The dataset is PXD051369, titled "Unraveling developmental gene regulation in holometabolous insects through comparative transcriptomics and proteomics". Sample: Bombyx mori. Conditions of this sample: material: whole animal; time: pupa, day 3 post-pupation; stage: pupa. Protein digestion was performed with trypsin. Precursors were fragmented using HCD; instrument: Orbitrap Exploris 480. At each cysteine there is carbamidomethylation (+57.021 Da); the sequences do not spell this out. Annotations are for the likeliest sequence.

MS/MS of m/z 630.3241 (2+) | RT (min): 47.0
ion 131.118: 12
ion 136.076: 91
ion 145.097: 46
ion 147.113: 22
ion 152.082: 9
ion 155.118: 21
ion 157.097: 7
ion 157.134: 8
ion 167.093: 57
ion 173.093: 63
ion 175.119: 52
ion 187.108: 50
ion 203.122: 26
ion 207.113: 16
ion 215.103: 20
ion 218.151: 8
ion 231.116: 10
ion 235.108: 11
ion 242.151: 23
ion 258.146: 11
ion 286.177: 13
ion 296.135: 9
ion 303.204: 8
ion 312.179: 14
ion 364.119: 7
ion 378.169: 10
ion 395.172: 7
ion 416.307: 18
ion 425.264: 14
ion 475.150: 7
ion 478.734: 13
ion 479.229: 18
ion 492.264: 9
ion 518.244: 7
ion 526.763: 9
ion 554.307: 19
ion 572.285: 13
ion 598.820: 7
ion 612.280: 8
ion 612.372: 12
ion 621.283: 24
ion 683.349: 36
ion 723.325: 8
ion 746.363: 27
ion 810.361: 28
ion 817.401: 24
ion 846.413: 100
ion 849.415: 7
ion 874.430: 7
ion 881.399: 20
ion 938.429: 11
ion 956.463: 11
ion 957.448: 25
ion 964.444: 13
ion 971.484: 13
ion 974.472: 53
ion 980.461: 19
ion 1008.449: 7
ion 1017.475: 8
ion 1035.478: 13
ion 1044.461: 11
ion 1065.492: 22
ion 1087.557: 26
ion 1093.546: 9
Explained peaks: y1 +R = 175.119, y2 +H = 312.179, y3 +L = 425.264, y4 +E = 554.307, y5 +E = 683.349, y6 +Y = 846.413, y7 +Q = 974.472, y8 +L = 1087.557, b2 +TA = 173.093, b3 +L = 286.177, y7-H2O = 956.463, y7-NH3 = 957.448, y7-H2O^2 = 478.734, y7-NH3^2 = 479.229, a2 = 145.097, int(LQ) = 242.151, Y immonium = 136.076
Match: TALQYEELHR
Probability: 0.99
Also possible: nothing close
Molecular formula: C55H86N16O18; Monoisotopic mass: 1258.6306 Da; Mass error: +2.4 ppm; Share of listed intensity explained: 47%; Residues the ladder does not order: T1-A2
Probably mixed in: DVYASCM(ox)GIAR (2+), giving b2 = 215.103, b3 = 378.169, y6 = 723.325, y7 = 810.361, y8 = 881.399, y9 = 1044.461